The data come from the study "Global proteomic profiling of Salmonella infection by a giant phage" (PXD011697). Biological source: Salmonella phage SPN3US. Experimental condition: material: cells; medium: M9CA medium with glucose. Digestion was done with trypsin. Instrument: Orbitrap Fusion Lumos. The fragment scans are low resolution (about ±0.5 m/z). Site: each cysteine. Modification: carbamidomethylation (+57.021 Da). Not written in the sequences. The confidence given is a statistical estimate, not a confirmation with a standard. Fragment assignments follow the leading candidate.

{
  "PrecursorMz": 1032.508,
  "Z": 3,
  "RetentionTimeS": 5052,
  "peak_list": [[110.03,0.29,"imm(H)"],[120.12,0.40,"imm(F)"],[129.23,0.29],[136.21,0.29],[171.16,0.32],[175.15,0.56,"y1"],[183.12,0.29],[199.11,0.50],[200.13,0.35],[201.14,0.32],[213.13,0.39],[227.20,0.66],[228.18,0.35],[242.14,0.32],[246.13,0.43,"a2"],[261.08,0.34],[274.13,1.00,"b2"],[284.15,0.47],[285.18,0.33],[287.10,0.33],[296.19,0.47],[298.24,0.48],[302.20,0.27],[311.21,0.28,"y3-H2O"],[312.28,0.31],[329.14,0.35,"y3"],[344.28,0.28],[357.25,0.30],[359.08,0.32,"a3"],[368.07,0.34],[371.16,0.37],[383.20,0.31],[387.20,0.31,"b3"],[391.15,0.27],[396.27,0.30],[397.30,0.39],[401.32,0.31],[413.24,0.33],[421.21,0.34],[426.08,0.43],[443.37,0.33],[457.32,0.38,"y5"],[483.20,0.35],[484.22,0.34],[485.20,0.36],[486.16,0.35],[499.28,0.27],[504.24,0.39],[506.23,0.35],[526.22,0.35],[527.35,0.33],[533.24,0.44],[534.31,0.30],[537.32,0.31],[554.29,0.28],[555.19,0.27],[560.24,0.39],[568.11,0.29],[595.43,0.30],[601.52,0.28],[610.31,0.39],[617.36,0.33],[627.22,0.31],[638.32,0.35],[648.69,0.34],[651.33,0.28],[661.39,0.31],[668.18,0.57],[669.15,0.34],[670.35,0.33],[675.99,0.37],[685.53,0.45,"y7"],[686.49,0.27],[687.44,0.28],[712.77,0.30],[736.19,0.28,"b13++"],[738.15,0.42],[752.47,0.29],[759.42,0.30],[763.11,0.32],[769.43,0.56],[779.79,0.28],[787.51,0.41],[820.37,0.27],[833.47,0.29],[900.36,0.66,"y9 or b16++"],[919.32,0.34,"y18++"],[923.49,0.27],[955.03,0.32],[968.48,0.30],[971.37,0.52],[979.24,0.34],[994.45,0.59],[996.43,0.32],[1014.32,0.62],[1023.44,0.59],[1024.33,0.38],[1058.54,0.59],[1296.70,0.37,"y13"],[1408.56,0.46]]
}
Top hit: ICLFTLSDDGHLVAQEPAEVNTVEGAGPR, high
PTMs: only the fixed ones; Elemental formula: C133H211N37O46S; Calculated monoisotopic mass: 3094.5030 Da; Intensity explained: 17%; Backbone bonds with an ion: 9 of 28; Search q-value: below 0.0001